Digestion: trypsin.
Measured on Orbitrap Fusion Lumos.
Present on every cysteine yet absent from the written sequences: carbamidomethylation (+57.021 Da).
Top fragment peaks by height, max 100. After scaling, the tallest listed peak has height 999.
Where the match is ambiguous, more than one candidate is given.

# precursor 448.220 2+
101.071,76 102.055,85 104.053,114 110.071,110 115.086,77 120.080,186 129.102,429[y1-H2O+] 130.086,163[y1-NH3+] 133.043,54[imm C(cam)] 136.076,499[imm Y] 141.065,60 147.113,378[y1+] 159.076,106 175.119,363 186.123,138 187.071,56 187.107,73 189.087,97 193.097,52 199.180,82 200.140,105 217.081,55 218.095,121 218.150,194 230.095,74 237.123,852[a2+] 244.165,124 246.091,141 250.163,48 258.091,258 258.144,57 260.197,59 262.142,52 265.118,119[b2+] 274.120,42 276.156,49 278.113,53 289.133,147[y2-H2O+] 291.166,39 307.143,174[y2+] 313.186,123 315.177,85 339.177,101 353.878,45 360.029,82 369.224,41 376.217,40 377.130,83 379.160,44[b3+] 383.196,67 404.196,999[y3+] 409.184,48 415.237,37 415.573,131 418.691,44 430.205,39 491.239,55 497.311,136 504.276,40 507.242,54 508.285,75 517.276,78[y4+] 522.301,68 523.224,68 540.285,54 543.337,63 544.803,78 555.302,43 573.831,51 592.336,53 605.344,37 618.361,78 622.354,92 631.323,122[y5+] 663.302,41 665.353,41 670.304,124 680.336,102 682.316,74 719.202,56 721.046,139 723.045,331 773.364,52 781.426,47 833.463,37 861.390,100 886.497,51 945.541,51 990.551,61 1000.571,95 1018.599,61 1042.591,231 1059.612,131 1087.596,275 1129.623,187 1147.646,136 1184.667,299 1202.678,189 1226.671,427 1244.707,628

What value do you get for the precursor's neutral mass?
894.425 Da, found by subtracting 1.00728 from the m/z and multiplying the difference by 2.

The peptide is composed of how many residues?
A total of 7 residues.

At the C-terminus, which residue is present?
Lysine (K)

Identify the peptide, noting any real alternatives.
TYNIPCK (98%)

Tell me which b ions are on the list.
b2 and b3.

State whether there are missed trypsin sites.
Missed cleavages: none.

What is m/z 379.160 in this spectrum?
Ion: b3+. m/z: 379.160. Corresponds to the first 3 residues (TYN), charge 1+.

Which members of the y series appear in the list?
y1, y2, y3, y4 and y5.